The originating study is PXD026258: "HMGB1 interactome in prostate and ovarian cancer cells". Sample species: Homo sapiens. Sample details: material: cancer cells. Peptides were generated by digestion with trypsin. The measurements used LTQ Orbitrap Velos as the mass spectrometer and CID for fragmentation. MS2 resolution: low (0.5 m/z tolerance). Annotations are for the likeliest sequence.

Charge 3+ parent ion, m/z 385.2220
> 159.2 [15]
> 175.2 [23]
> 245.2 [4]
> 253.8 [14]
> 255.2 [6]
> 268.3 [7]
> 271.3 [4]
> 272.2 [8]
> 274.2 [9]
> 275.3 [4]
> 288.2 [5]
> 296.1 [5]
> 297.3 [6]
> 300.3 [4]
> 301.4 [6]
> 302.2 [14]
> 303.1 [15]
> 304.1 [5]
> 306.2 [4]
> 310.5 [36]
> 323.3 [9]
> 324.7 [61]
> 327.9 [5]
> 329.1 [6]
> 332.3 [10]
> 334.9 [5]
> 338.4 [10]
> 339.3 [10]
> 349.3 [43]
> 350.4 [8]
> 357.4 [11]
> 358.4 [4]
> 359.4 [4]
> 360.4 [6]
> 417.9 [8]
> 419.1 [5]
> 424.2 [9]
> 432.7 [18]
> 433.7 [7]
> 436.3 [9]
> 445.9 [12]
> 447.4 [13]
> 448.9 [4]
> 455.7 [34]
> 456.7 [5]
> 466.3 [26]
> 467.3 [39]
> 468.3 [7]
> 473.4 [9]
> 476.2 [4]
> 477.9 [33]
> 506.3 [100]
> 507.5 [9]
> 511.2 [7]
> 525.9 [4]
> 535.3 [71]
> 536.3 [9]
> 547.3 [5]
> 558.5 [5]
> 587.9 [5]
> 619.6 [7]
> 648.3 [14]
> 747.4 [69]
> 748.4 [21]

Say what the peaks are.
y1: 175.2
y4^2: 253.8
b5^2: 268.3
y2: 288.2
y5^2: 310.5
b6^2: 324.7
y7^2: 424.2
b4: 436.3
y4: 506.3
y4 iso1: 507.5
b5: 535.3
b5 iso1: 536.3
b6: 648.3

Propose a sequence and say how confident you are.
{"HIGQVIMSIR": "99%"}

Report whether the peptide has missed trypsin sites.
Zero.

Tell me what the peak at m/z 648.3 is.
What appears at m/z 648.3 is b6, namely the first 6 residues (HIGQVI), charge 1+.

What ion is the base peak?
For m/z 506.3, the assignment is y4: the last 4 residues (MSIR), charge 1+.